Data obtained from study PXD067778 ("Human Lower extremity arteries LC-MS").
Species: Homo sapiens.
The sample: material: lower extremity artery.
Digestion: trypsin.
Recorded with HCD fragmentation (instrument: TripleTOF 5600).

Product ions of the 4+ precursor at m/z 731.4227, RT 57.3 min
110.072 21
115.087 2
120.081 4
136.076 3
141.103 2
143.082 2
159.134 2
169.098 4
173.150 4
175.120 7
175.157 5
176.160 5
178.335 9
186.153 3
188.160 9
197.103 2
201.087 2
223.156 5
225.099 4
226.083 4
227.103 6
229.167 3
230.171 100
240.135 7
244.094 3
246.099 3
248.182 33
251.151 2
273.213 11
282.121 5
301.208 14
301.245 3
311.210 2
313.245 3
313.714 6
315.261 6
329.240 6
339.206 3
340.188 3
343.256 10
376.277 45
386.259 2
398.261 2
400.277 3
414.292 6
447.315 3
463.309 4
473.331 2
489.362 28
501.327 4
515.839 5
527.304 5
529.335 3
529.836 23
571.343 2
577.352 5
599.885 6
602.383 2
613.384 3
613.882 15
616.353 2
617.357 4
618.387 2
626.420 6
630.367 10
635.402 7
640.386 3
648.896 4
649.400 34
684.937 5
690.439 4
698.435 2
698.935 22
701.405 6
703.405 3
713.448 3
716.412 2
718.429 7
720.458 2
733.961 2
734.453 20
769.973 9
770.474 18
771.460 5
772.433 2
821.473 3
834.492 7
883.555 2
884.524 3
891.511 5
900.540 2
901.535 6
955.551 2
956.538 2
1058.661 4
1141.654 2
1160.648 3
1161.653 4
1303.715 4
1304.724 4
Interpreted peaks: 376.28 y1 +K[TMT6plex] | 489.36 y2 +I | 626.42 y3 +H | 313.71 y3++ | 713.45 y4 +S | 770.47 y5 +G | 883.56 y6 +I | 1141.65 y8 +EE | 343.26 b1 +[TMT6plex]-L | 414.29 b2 +A | 501.33 b3 +S | 630.37 b4 +E | 701.41 b5 +A | 1058.66 b6 +K[TMT6plex] | 529.84 b6++ | 613.88 b8++ +PA | 649.40 b9++ +A | 698.94 b10++ +V | 734.45 b11++ +A | 769.97 b12++ +A | 834.49 b13++ +E | 891.51 b14++ +N | 315.26 a1 | 473.33 a3 | 115.09 internal AA-CO | 141.10 internal PA-CO | 143.08 internal AA | 169.10 internal PA | 197.10 internal SH-CO | 201.09 internal EA | 223.16 internal HI-CO | 225.10 internal SH | 226.08 internal EN-H2O | 240.14 internal PAA | 244.09 internal EN | 251.15 internal HI | 282.12 internal GSH | 339.21 internal PAAV | 110.07 imm(H) | 230.17 tag ion
Possible identities: {"[TMT6plex]-LASEAK[TMT6plex]PAAVAAENEEIGSHIK[TMT6plex]": "99%"}
PTMs: a TMT 6/10/11-plex tag on the N-terminus, a TMT 6/10/11-plex tag on K6 and a TMT 6/10/11-plex tag on K22; Elemental formula: C120[13C]12H219N30[15N]3O40; Monoisotopic mass: 2921.6431 Da; Error: +6.4 ppm; Matched intensity: 63%; Bond coverage: 19 of 21; Neutral mass: 2921.662 Da